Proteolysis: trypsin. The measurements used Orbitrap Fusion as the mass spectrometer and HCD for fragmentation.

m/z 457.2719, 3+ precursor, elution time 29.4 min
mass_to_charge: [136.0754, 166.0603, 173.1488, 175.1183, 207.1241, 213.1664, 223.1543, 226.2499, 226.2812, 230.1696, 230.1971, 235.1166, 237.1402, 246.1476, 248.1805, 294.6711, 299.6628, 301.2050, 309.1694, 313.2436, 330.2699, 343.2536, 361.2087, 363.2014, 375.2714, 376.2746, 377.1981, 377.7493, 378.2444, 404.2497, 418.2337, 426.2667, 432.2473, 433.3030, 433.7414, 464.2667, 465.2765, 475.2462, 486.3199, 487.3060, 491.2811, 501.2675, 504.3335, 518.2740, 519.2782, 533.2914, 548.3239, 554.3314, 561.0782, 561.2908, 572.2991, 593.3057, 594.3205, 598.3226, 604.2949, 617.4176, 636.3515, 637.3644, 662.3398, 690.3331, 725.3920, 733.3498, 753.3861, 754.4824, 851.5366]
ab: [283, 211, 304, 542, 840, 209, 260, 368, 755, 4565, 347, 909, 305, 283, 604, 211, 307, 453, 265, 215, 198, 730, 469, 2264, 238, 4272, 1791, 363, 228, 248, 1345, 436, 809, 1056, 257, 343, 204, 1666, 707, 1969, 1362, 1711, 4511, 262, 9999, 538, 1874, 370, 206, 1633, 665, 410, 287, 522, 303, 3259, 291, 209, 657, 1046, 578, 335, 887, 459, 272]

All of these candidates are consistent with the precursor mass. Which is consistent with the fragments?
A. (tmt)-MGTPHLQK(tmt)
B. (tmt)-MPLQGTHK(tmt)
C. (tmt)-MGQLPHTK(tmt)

A, peptide (tmt)-MGTPHLQK(tmt). b and y ion matches: 13 for A, 2 for B and 3 for C.

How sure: near certain
Interpreted peaks:
ion	m/z
y1	376.2746
y2	504.3335
y3	617.4176
y4	754.4824
y4^2	377.7493
y5	851.5366
y5^2	426.2667
b1	361.2087
b2	418.2337
b3	519.2782
b5	753.3861
b5^2	377.1981
b6^2	433.7414
y2-H2O	486.3199
y2-NH3	487.3060
b3-H2O	501.2675
b4-H2O	598.3226
a3	491.2811
a5	725.3920
int PH-CO	207.1241
int PH	235.1166
cleaved tag	230.1696